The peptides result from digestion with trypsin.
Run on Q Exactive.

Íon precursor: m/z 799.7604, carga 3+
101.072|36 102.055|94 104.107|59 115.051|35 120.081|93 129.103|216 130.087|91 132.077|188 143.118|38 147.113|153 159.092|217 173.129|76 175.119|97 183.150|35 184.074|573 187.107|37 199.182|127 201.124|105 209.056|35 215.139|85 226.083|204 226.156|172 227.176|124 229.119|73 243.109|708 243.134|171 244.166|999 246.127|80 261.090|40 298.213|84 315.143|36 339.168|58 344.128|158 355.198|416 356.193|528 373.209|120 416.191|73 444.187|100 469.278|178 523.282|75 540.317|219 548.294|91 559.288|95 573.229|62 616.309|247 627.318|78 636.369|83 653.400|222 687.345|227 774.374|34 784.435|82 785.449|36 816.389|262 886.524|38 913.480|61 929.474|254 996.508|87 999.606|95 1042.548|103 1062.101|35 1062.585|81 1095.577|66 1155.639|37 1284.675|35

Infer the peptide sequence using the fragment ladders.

At charge 3+, a precursor m/z of 799.7604 gives a neutral mass of 2396.259 Da.

From the C-terminus, the y series, with water plus one proton (19.018) as its origin:
y1 147.113: +128.095 = K
y2 244.166: +97.053 = P
y3 373.209: +129.043 = E
y4 559.288: +186.079 = W
y5 616.309: +57.021 = G
y6 687.345: +71.036 = A
y7 816.389: +129.044 = E
y8 929.474: +113.085 = L/I
y9 1042.548: +113.074 = L/I
y10 1155.639: +113.091 = L/I
y11 1284.675: +129.036 = E
Beyond the last y ion, up to the whole peptide (MH+): 1112.59 = a gap (residues unknown)

b ladder, read from the N-terminal end, beginning with a proton (1.007):
b2 243.109: +242.102 = a gap consistent with N + Q
b3 356.193: +113.084 = L/I
b4 469.278: +113.085 = L/I
b5 540.317: +71.039 = A
b6 653.400: +113.083 = L/I
b7 784.435: +131.035 = M
b8 913.480: +129.045 = E

The complement of y 1284.675 lies 200.12 from b 913.480: a gap consistent with L/I + S, or T + V

These steps get as far as <242.102>LLALME<200.12>ELLLEAGWEPK, leaving the gaps open. Read L as L or I.

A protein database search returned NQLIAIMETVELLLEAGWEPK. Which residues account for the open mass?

Gap 242.102 -> NQ (242.102)
Gap 200.12 -> TV (200.116)
Whole peptide: calculated 2396.266 Da, measured 2396.259.

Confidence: 0.99
Fragment assignments: 244.17 y2, 243.11 b2, 356.19 b3, 355.20 y3-H2O, 816.39 y7, 929.47 y8, 616.31 y5, 687.35 y6, 653.40 b6, 540.32 b5, 159.09 Imm-W, 129.10 y1-H2O, 226.08 b2-NH3, 469.28 b4, 226.16 y2-H2O, 243.13 int EL, 147.11 y1, 199.18 int LI-CO, 227.18 int LI, 373.21 y3, 201.12 int TV, 1042.55 y9, 444.19 int EAGW, 559.29 y4, 102.06 Imm-E, 130.09 y1-NH3, 996.51 b9-H2O, 215.14 int EL-CO, 298.21 int LIA, 636.37 b6-NH3, 784.44 b7, 173.13 int TV-CO, 523.28 b5-NH3, 229.12 int VE, 1095.58 b10-H2O, 913.48 b8, 339.17 b3-NH3, 261.09 int ME, 187.11 y3^2, 1155.64 y10, 101.07 Imm-Q, 315.14 int AGW, 1284.68 y11